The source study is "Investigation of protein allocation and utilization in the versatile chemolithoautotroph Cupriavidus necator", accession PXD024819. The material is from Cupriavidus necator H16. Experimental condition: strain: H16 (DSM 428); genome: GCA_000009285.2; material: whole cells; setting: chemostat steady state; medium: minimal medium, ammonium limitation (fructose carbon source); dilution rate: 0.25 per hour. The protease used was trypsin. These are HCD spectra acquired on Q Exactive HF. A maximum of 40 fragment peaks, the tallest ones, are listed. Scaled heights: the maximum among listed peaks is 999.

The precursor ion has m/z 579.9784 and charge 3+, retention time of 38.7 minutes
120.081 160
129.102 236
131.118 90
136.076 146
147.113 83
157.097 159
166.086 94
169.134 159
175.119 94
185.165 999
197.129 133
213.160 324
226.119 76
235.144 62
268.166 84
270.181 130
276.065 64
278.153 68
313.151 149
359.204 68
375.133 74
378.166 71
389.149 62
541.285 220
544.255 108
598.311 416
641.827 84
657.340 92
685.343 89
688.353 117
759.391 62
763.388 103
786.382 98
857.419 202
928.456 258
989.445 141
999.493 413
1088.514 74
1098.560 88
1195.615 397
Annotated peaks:
* 147.113 = y1 +K
* 278.153 = y2 +M
* 544.255 = y4 +HE
* 657.340 = y5 +L
* 786.382 = y6 +E
* 857.419 = y7 +A
* 928.456 = y8 +A
* 999.493 = y9 +A
* 1098.560 = y10 +V
* 1195.615 = y11 +P
* 598.311 = y11++
* 641.827 = y12++ +S
* 685.343 = y13++ +S
* 763.388 = y15++ +GV
* 213.160 = b2 +LV
* 270.181 = b3 +G
* 129.102 = y1-H2O
* 185.165 = a2
* 157.097 = internal-VG
* 169.134 = internal-PV-CO
* 197.129 = internal-PV
* 268.166 = internal-PVA
Peptide: LVGVSSPVAAAELHEMK
Probability correct: 99%
Modified residues: none
Chemical formula: C76H128N20O24S
Precursor mass error: +0.2 ppm
Intensity explained: 72%
Organism: Cupriavidus necator
Measured neutral mass: 1736.913 Da